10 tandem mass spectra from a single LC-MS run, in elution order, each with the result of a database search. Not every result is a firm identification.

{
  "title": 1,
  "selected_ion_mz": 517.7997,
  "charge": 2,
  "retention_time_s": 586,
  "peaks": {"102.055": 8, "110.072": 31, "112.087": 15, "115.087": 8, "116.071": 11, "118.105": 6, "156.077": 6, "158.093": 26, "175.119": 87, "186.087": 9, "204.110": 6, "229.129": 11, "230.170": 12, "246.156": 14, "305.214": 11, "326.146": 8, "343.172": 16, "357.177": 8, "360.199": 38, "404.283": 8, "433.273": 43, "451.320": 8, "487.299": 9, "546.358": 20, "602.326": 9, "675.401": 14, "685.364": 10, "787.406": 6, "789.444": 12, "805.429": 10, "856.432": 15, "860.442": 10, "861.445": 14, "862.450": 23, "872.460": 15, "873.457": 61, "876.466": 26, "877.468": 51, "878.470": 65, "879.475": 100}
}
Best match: [+304.2071]-QDAGLAR
Confidence: 70%
Alternatives: something else (30%)
Peaks accounted for: 112.087 is Imm-R-NH3, 158.093 is y1-NH3, 175.119 is y1, 229.129 is y2-NH3, 246.156 is y2, 305.214 is whole tag, 357.177 is int(DAGL), 433.273 is b1, 487.299 is y5, 602.326 is y6, 789.444 is b5

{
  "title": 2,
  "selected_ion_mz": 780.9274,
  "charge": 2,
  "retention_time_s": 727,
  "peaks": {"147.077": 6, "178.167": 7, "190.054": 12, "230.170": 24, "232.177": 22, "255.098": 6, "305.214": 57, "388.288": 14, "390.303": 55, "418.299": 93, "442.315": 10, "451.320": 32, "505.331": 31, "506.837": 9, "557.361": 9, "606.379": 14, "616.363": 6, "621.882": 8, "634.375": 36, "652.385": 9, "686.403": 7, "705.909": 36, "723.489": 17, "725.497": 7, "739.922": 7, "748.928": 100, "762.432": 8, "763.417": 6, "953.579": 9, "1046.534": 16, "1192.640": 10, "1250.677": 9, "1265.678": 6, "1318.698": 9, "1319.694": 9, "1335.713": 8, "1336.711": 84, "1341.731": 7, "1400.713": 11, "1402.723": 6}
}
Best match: [+42.0106]-M[+15.9949]EETEK[+304.2071]K[+304.2071]
Confidence: 90%
Bonds covered: 4 of 6; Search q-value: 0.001; Order not shown by the fragments: T4-K6
Peaks accounted for: 190.054 is b1, 255.098 is b2-CH4SO, 305.214 is whole tag, 451.320 is y1, 557.361 is y4(2+), 621.882 is y5(2+), 686.403 is y6(2+), 748.928 is precursor-CH4SO(2+), 1046.534 is b6-CH4SO

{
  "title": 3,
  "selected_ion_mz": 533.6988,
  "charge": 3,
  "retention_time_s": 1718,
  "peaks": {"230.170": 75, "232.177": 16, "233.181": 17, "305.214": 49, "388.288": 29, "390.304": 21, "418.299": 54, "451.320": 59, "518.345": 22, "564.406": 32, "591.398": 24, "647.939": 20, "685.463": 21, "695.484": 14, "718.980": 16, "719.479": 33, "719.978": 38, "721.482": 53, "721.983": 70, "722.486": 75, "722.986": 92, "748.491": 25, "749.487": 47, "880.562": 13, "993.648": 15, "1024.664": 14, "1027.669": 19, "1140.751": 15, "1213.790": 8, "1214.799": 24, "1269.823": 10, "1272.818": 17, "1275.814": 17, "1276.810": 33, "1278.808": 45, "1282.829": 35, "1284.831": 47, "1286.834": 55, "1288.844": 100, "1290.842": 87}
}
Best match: [+304.2071]-LK[+304.2071]GAAVK[+304.2071]
Confidence: 50%
Alternatives: something else (50%)
Peaks accounted for: 305.214 is whole tag, 390.304 is a1, 418.299 is b1, 451.320 is y1, 591.398 is y6(2+), 749.487 is y5

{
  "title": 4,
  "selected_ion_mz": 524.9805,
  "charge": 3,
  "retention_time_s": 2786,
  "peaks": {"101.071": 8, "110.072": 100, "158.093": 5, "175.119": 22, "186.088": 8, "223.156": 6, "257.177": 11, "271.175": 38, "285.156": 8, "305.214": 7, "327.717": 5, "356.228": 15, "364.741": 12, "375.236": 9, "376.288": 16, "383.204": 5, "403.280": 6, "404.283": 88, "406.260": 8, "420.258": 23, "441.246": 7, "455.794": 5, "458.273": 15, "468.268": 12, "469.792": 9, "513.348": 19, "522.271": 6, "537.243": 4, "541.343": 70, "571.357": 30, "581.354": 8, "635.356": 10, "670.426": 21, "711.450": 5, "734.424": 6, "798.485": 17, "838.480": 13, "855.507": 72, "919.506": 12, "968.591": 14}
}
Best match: [+304.2071]-VHIGQVIM[+15.9949]SIR
Confidence: 99%
Bonds covered: 9 of 10; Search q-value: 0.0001; Order not shown by the fragments: S9-I10
Peaks accounted for: 101.071 is Imm-Q, 110.072 is Imm-H, 158.093 is y1-NH3, 175.119 is y1, 186.088 is int(GQ), 271.175 is b2(2+), 285.156 is int(GQV), 305.214 is whole tag, 327.717 is b3(2+), 356.228 is b4(2+), 375.236 is y3, 376.288 is a1, 404.283 is b1, 420.258 is b5(2+), 458.273 is y4-CH4SO, 469.792 is b6(2+), 513.348 is a2, 522.271 is y4, 541.343 is b2, 571.357 is y5-CH4SO, 635.356 is y5, 670.426 is y6-CH4SO, 711.450 is b4, 734.424 is y6, 798.485 is y7-CH4SO, 855.507 is y8-CH4SO, 919.506 is y8, 968.591 is y9-CH4SO

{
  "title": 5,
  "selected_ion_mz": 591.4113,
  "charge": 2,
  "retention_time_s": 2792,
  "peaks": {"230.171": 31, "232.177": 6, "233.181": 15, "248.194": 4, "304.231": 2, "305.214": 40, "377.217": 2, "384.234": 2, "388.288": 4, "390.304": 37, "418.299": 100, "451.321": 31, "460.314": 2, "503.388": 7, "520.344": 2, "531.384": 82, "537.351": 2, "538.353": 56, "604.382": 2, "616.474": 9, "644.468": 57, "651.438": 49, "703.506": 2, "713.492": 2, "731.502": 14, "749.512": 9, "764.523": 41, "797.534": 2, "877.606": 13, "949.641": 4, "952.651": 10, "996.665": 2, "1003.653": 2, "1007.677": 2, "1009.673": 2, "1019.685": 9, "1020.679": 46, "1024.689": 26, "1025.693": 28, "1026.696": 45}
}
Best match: no reliable match

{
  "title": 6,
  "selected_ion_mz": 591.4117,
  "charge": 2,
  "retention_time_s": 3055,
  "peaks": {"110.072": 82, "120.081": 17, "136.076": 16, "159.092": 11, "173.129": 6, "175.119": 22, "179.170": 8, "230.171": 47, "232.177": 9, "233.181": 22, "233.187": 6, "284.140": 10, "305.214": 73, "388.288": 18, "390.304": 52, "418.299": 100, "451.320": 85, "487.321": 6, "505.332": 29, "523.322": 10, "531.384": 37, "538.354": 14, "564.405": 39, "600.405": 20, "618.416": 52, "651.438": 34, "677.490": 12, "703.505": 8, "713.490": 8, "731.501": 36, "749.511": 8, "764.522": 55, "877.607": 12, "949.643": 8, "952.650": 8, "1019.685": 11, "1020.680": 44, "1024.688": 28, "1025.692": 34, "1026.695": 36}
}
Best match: [+304.2071]-LIILHLR
Confidence: 30%
Alternatives: something else (70%)
Peaks accounted for: 110.072 is Imm-H, 175.119 is y1, 305.214 is whole tag, 390.304 is a1, 418.299 is b1, 531.384 is b2, 538.354 is y4, 651.438 is y5, 764.522 is y6

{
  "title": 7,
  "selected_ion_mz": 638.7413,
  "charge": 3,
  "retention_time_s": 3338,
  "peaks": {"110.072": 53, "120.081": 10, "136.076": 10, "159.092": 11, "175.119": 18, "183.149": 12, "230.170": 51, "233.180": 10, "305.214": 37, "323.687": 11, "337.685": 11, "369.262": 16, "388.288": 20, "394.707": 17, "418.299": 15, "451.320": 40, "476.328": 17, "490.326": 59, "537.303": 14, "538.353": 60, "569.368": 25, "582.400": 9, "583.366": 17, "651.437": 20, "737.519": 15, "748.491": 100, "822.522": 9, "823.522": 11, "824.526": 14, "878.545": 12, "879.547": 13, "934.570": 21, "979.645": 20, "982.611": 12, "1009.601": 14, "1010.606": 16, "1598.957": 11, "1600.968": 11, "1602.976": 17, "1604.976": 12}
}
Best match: [+304.2071]-K[+304.2071]LEWPLSK[+304.2071] picked at isotope +1
Confidence: 90%
Bonds covered: 6 of 7; Order not shown by the fragments: L2-E3
Peaks accounted for: 159.092 is Imm-W, 305.214 is whole tag, 369.262 is b1(2+), 451.320 is y1, 490.326 is b3(2+), 538.353 is y2, 583.366 is b4(2+), 651.437 is y3, 737.519 is b1, 748.491 is y4, 934.570 is y5, 979.645 is b3

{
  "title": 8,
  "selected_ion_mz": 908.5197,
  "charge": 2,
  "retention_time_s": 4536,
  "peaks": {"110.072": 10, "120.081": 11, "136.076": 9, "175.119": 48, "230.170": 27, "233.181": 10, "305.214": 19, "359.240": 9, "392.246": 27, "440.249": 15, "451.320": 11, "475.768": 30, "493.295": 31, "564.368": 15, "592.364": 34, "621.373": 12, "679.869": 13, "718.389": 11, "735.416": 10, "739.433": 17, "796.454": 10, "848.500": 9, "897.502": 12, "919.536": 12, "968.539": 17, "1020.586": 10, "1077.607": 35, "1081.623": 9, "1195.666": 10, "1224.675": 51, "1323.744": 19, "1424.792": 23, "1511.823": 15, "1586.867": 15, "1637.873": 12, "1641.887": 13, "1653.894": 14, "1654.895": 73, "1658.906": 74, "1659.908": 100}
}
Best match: [+304.2071]-STVFGTALNYVALR
Confidence: 99%
Bonds covered: 11 of 13; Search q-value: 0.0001; Order not shown by the fragments: Y10-V11, A12-L13
Peaks accounted for: 120.081 is Imm-F, 136.076 is Imm-Y, 175.119 is y1, 305.214 is whole tag, 359.240 is y3, 392.246 is b1, 493.295 is b2, 564.368 is a3, 592.364 is b3, 621.373 is y5, 718.389 is y6-NH3, 735.416 is y6, 739.433 is b4, 796.454 is b5, 848.500 is y7, 897.502 is b6, 919.536 is y8, 968.539 is b7, 1020.586 is y9, 1077.607 is y10, 1081.623 is b8, 1195.666 is b9, 1224.675 is y11, 1323.744 is y12, 1424.792 is y13

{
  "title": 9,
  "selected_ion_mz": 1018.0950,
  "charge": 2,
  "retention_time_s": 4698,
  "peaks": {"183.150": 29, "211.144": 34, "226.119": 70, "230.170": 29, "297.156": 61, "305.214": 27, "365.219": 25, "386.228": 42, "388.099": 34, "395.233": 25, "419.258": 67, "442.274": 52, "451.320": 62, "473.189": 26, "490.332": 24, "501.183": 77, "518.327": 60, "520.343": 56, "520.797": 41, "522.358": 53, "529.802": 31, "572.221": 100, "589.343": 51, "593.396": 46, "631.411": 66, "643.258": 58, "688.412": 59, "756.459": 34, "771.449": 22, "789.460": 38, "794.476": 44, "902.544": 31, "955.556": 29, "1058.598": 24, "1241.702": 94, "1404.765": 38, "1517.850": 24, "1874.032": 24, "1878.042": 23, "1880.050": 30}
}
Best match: [+304.2071]-NVLYPLYQLGGPQLR
Confidence: 90%
Bonds covered: 4 of 14; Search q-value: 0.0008; Order not shown by the fragments: P5-R15
Peaks accounted for: 305.214 is whole tag, 419.258 is b1, 490.332 is a2, 518.327 is b2, 631.411 is b3, 794.476 is b4, 1241.702 is y11, 1404.765 is y12, 1517.850 is y13

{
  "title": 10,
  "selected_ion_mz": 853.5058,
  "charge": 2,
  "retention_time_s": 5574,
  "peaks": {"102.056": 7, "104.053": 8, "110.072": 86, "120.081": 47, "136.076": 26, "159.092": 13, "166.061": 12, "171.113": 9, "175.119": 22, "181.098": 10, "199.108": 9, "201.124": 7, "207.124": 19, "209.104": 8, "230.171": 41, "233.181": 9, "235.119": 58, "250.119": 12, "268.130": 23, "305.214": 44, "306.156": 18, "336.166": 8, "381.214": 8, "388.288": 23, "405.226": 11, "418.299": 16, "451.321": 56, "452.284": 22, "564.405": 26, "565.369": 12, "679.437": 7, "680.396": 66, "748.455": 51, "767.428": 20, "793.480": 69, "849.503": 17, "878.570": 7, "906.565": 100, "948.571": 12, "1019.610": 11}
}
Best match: [+304.2071]-DFIISFDLK[+304.2071]
Confidence: 55%
Alternatives: something else (45%)
Peaks accounted for: 120.081 is Imm-F, 305.214 is whole tag, 451.321 is y1, 564.405 is y2, 679.437 is y3, 680.396 is b3, 793.480 is b4

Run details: The sample was prepared from Mus musculus. Experimental condition: run type: fraction series; material: liver; fraction: 15. For digestion, trypsin was used. MS instrument: Orbitrap Exploris 480 | fragmentation: HCD.